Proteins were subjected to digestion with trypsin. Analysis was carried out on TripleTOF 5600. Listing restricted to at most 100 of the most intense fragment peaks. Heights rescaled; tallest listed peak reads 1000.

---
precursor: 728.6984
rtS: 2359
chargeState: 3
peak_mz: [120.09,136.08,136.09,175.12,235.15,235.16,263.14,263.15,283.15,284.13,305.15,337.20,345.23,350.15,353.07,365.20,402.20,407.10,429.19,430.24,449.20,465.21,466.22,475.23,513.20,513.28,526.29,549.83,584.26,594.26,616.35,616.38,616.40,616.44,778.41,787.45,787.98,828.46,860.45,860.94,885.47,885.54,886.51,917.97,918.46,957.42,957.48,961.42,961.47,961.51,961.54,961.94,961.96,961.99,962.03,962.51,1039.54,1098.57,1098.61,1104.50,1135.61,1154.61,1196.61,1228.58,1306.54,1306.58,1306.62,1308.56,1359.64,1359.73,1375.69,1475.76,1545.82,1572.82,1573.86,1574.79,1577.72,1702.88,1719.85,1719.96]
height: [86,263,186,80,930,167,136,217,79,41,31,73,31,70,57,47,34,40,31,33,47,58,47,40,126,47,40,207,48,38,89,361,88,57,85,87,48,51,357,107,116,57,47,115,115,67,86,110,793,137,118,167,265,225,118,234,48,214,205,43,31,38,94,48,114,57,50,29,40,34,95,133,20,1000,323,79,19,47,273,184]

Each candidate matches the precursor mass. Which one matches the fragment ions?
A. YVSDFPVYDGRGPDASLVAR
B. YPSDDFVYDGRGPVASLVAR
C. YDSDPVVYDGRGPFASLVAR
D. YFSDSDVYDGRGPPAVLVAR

(A)

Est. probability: 0.99
Fragment annotation:
y15	1572.82
a2	235.15
y18^2+	961.47
y6	616.38
y16^2+	860.45
y16	1719.85
immonium Y	136.08
y11	1098.61
b2	263.14
y14	1475.76
y9	885.47
y17^2+	917.97
y17^2+ M+1	918.46
y16^2+ M+1	860.94
y12-NH3	1196.61
y15-NH3^2+	778.41
y1	175.12
b4	465.21
y8	828.46
y16-NH3	1702.88
y13-NH3	1359.64
b5-H2O	594.26
y3	345.23